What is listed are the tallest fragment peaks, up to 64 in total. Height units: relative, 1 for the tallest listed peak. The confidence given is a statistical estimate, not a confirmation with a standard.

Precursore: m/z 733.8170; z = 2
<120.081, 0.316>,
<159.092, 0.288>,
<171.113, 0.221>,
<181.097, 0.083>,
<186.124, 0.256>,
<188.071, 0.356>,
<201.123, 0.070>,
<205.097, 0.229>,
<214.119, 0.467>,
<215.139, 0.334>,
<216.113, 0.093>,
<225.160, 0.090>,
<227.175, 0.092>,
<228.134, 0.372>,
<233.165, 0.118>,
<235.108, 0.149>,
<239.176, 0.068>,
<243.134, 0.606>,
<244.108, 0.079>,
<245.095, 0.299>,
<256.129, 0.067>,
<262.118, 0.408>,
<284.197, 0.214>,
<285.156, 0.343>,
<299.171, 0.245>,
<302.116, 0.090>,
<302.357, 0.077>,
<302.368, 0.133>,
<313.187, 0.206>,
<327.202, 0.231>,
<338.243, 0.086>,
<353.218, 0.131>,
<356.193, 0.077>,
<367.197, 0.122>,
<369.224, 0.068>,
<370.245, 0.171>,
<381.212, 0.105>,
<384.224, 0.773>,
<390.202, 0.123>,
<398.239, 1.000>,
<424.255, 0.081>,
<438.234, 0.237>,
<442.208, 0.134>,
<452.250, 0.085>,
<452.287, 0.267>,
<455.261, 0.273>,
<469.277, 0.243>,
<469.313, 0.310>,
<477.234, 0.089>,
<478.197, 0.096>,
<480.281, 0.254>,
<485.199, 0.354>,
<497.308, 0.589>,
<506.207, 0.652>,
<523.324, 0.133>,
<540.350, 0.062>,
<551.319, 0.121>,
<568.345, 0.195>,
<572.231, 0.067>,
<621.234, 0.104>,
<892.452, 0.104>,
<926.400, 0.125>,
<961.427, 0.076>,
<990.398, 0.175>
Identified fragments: y1 +W (205.097) | y2 +G (262.118) | y4 +PM(+15.99) (506.207) | y5 +D (621.234) | y9 (990.398) | b2 +LE (243.134) | b3 +F (390.202) | b4 +S (477.234) | b9 (961.427) | y2-H2O (244.108) | y4-CH4SO (442.208) | y9-CH4SO (926.400) | a2 (215.139) | int SPA (256.129) | int PM(+15.99)G (302.116) | int PASND (485.199) | imm. F (120.081) | imm. W (159.092)
Likeliest peptide: LEFSPASNDPM(+15.99)GW - 0.50 or IEFSPASNDPM(+15.99)GW - 0.50
The I/L forms fit the peaks equally well.
Neutral mass: 1465.619 Da

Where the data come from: The biological source of the sample is Legionella pneumophila. The digesting enzyme was trypsin. MS2 spectra: HCD, acquired on Q Exactive.